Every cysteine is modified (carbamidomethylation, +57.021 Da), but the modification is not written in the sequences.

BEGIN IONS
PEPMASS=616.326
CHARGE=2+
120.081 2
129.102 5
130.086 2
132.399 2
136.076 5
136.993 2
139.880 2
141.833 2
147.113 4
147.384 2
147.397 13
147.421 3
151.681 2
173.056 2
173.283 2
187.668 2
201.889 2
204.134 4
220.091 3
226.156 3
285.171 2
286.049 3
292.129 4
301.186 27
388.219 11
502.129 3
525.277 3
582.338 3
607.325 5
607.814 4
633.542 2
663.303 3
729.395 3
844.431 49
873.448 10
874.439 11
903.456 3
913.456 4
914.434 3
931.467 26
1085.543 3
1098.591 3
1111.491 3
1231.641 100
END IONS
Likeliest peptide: RQPSLFDSPGK
Assignment confidence: 99%
Modified residues: none
Molecular formula: C54H86N16O17
Bonds covered: 7 of 10
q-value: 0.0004
Measured neutral mass: 1230.637 Da
Order taken from the database: R1-Q2, P3-L5
Marked peaks: y1 147.113; y2 204.134; y3 301.186; y4 388.219; b2 285.171; b5 582.338; b6 729.395; b7 844.431; b8 931.467; b10 1085.543; y1-H2O 129.102; y1-NH3 130.086; b8-H2O 913.456; b8-NH3 914.434; p-H2O 2+ 607.325; p-NH3 2+ 607.814; p 1231.641; immonium F 120.081

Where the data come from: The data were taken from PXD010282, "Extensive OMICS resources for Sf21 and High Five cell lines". The study covers Spodoptera frugiperda and Trichoplusia ni. Protein digestion was performed with trypsin. Fragments with a clear isotope pattern were recalculated as singly charged ions.